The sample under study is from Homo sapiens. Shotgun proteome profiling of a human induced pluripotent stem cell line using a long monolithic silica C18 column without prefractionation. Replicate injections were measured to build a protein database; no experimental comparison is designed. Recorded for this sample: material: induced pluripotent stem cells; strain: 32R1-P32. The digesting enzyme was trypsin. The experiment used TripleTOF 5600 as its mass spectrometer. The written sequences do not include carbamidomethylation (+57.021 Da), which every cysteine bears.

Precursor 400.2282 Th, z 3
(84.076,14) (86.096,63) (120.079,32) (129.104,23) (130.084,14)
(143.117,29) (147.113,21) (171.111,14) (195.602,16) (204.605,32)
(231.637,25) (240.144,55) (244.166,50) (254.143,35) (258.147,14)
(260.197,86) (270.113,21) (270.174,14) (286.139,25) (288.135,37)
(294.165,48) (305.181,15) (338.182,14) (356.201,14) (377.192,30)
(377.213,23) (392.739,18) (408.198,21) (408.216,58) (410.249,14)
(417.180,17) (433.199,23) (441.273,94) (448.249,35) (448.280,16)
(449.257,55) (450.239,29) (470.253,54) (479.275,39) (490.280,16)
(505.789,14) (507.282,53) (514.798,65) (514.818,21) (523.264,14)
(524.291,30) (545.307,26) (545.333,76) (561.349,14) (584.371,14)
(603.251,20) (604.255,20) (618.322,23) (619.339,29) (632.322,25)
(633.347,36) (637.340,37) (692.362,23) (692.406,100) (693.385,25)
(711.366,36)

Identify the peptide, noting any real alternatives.
RHNVFGLDLK (confidence 0.99)

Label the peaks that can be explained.
147.113: y1, 260.197: y2, 545.333: y5, 692.406: y6, 294.165: b2, 408.216: b3, 507.282: b4, 254.143: b4 2+, 711.366: b6, 470.253: b8 2+, 129.104: y1-H2O, 338.182: y6-NH3 2+, 195.602: b3-H2O 2+, 286.139: internal GLD, 86.096: immonium L/I, 120.079: immonium F

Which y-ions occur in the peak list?
y1, y2, y5 and y6.

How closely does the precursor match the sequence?
Referenced to the computed m/z of 400.2279, the error is +0.8 ppm.

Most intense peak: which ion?
What appears at m/z 692.406 is y6, namely the last 6 residues (FGLDLK), charge 1+.

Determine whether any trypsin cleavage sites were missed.
The peptide has 1, after R1.